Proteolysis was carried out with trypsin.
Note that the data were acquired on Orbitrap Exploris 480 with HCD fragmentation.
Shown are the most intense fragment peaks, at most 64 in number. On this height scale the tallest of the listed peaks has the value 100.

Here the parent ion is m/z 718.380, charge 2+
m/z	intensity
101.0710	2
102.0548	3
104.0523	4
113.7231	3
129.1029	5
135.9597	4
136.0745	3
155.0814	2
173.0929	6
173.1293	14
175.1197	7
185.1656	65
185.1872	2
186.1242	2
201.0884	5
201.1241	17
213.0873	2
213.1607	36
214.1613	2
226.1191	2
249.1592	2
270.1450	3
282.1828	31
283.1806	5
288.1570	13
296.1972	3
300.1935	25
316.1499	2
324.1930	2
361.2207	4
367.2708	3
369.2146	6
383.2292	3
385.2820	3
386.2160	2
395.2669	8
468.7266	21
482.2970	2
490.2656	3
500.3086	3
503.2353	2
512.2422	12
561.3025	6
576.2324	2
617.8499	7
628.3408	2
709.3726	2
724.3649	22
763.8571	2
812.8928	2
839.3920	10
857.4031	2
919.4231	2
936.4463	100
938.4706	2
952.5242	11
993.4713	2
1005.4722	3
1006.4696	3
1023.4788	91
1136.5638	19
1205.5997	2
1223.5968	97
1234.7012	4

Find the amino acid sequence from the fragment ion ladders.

With a charge of 2+, the precursor at m/z 718.380 amounts to 1434.745 Da as a neutral molecule.

y series (read from the C-terminus; start 19.018, water plus a proton):
y1 175.1197: +156.1019 = R
y3 361.2207: +186.1010 = tentatively S + V, order unknown
y4 490.2656: +129.0449 = E
y5 561.3025: +71.0369 = A
y6 724.3649: +163.0624 = Y
y7 839.3920: +115.0271 = D
y8 936.4463: +97.0543 = P
y9 1023.4788: +87.0325 = S
y10 1136.5638: +113.0850 = L/I
y11 1223.5968: +87.0330 = S
Spacing between the final y ion and MH+: 212.16 = tentatively L/I + V, order unknown

b ladder, read from the N-terminal end, beginning with a proton (1.007):
b2 213.1607: +212.1534 = tentatively L/I + V, order unknown
b3 300.1935: +87.0328 = S
b5 500.3086: +200.1151 = tentatively L/I + S, or T + V, order unknown

Combined: [212.1534]SLSPDYAE[186.1010]R. These steps give only the mass of each gap. L stands for leucine or isoleucine, which have the same mass.

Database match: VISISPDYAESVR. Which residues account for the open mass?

VI accounts for the 212.1534 gap (calc. 212.152).
SV accounts for the 186.1010 gap (calc. 186.100).
Whole peptide: calculated 1434.735 Da, measured 1434.745.

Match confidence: high
Fragment ions: immonium E at 102.0548; immonium Y at 136.0745; internal-IS-CO at 173.1293; y(1)+ at 175.1197; a(2)+ at 185.1656; internal-IS at 201.1241; internal-PD at 213.0873; b(2)+ at 213.1607; internal-SIS-H2O at 270.1450; b(3)-H2O+ at 282.1828; internal-SIS at 288.1570; b(3)+ at 300.1935; internal-ESV at 316.1499; y(3)+ at 361.2207; b(4)-H2O+ at 395.2669; y(8)++ at 468.7266; b(5)-H2O+ at 482.2970; y(4)+ at 490.2656; b(5)+ at 500.3086; y(9)-H2O++ at 503.2353; y(9)++ at 512.2422; y(5)+ at 561.3025; internal-PDYAE at 576.2324; parent-H2O++ at 709.3726; y(6)+ at 724.3649; y(7)+ at 839.3920; y(8)-NH3+ at 919.4231; y(8)+ at 936.4463; y(9)-H2O+ at 1005.4722; y(9)-H2O+ isotope at 1006.4696; y(9)+ at 1023.4788; y(10)+ at 1136.5638; y(11)+ at 1223.5968
Probable co-eluting peptide: AETDVVTISHHHFDHDAVQVLPGKPQVIEGPGR, 5+, precursor 717.97. Ions: b(2)+ at 201.0884; y(4)+ at 386.2160; y(6)+ at 628.3408; y(9)+ at 952.5242; y(12)+ at 1234.7012